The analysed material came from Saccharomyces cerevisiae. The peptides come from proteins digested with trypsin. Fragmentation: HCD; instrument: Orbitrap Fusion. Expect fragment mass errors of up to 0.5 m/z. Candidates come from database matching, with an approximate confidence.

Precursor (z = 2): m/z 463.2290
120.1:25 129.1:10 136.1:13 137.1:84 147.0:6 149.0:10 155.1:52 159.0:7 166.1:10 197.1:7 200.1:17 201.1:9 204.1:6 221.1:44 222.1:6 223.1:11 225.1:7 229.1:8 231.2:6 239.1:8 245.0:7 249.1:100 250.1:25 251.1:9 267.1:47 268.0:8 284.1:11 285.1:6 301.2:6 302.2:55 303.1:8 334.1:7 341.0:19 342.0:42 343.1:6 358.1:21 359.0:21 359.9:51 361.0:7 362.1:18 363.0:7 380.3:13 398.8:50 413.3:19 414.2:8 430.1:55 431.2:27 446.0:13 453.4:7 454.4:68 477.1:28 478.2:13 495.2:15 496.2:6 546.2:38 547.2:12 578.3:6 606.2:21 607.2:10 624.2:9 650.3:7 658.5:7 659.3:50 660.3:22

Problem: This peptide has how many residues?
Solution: It has 7 residues.

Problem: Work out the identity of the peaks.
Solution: 155.1 = y1 +K[+8.0142]; 302.2 = y2 +F; 431.2 = y3 +E; 546.2 = y4 +D; 659.3 = y5 +I; 398.8 = y6++ +H; 267.1 = b2 +EH; 380.3 = b3 +I; 495.2 = b4 +D; 624.2 = b5 +E; 137.1 = y1-H2O; 284.1 = y2-H2O; 249.1 = b2-H2O; 362.1 = b3-H2O; 477.1 = b4-H2O; 606.2 = b5-H2O; 239.1 = a2; 454.4 = precursor-H2O++; 120.1 = imm(F); 496.2 = b4 isotope; 547.2 = y4 isotope; 607.2 = b5-H2O isotope; 660.3 = y5 isotope

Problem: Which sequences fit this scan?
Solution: EHIDEFK[+8.0142]
Probability correct: 99%

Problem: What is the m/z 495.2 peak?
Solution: m/z 495.2 is due to b4, that is, the first 4 residues (EHID), charge 1+.

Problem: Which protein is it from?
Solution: UTP--glucose-1-phosphate uridylyltransferase (UGP1, P32861), residues 302 to 308.

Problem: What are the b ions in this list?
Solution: b2, b3, b4 and b5.